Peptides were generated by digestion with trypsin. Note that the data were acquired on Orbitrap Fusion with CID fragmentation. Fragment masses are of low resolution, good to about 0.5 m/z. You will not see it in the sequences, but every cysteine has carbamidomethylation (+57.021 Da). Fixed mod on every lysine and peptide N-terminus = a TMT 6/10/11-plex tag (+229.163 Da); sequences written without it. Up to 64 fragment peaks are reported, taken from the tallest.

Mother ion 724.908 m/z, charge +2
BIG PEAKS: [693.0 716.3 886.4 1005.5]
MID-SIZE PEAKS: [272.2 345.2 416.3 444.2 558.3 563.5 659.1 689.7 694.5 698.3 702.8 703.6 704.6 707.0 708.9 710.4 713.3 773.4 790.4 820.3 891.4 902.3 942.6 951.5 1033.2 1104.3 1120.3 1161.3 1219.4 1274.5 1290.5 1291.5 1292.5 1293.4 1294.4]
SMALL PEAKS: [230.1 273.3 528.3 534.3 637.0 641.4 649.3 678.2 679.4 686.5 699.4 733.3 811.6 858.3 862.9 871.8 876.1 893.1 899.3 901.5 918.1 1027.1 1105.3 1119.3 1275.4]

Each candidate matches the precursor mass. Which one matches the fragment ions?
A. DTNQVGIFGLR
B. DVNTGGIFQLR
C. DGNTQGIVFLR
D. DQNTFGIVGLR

Answer: B
b and y ions that find a matching peak: 4 for A, 17 for B, 7 for C and 7 for D.

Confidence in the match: 0.99
Ions assigned:
345.2: b1
416.3: y3 or a2
444.2: b2
558.3: b3
563.5: y4
641.4: b4-H2O
659.1: b4
698.3: b5-H2O
733.3: y6
773.4: b6
790.4: y7
858.3: a7
886.4: b7
891.4: y8
1005.5: y9
1033.2: b8
1104.3: y10
1105.3: y10 M+1
1161.3: b9
1274.5: b10
1275.4: b10 M+1